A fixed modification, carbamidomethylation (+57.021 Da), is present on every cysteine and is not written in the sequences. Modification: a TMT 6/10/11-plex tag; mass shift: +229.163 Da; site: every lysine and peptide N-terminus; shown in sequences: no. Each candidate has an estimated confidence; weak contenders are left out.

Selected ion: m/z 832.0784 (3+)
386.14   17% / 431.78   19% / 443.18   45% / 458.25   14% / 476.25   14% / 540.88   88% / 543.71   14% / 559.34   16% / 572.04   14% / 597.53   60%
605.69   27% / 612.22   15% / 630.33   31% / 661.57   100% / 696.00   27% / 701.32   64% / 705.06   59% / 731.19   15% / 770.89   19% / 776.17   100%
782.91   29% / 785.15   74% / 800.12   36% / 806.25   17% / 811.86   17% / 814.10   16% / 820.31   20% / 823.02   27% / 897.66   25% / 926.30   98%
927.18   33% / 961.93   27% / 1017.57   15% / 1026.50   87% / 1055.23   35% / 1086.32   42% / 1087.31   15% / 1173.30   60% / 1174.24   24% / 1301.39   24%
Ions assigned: 386.14 is y4+, 443.18 is y5+, 476.25 is b7++, 540.88 is b8++, 543.71 is y10++, 572.04 is y6+, 597.53 is b9++, 661.57 is b10++, 696.00 is b11-H2O++, 701.32 is y7+, 705.06 is b11++, 785.15 is b12++, 897.66 is b14++, 926.30 is y9+, 927.18 is y9+ isotope, 961.93 is b15++, 1017.57 is b16-H2O++, 1026.50 is b16++, 1055.23 is b17++, 1086.32 is y10+, 1087.31 is y10+ isotope, 1173.30 is y11+, 1174.24 is y11+ isotope, 1301.39 is y12+
Hits:
1) ELAHSLAELQSCPQEEGPGGR, probability 0.99
Modified residues: only the fixed ones
Theoretical neutral mass: 2493.2121 Da
Explained intensity: 72%
Backbone bonds with an ion: 10 of 20
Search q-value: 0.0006
Species: Mus musculus

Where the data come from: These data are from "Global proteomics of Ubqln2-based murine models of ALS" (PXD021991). The study covers Homo sapiens and Mus musculus. The sample: material: hippocampus; tmt channels: Ubqln2 knockout and wild type littermates mixed; method: TMT10-plex SPS-MS3, Orbitrap Fusion; fraction: 1. Digested with trypsin. Method used for fragmentation: CID. Fragment m/z values are accurate only to about 0.5.